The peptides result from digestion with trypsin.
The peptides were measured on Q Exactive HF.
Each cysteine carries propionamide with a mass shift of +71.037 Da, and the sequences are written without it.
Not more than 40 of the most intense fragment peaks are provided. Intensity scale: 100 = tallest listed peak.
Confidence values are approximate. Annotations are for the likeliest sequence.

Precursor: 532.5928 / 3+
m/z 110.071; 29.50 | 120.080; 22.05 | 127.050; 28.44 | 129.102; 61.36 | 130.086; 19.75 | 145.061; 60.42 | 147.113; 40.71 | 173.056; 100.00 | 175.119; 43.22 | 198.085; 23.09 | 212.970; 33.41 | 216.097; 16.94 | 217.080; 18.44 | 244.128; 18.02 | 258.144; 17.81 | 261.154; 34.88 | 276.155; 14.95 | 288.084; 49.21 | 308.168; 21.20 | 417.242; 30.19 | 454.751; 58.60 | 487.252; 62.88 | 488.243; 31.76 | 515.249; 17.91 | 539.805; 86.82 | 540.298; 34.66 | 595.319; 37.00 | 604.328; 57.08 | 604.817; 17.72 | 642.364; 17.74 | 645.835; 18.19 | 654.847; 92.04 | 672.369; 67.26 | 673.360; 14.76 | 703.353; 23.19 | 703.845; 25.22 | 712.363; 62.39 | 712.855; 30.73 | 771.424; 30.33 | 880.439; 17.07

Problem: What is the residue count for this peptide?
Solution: Number of residues: 15.

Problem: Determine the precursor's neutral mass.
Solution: Taking the proton mass 1.00728 off the m/z and then multiplying by 3 gives 1594.757 Da.

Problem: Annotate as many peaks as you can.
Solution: 147.113 -> y1 +K; 261.154 -> y2 +N; 487.252 -> y4 +PE; 244.128 -> y4^2; 672.369 -> y6 +GK; 454.751 -> y8^2 +HV; 539.805 -> y10^2 +GL; 604.328 -> y11^2 +E; 654.847 -> y12^2 +T; 712.363 -> y13^2 +D; 173.056 -> b2 +DG; 288.084 -> b3 +D; 129.102 -> y1-18; 130.086 -> y1-17; 595.319 -> y11-18^2; 645.835 -> y12-18^2; 703.353 -> y13-18^2; 703.845 -> y13-17^2; 145.061 -> a2; 217.080 -> internal DT; 110.071 -> imm H

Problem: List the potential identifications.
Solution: DGDTEGLHVGKPENK
Conf.: almost certain, 99%
Competing matches: none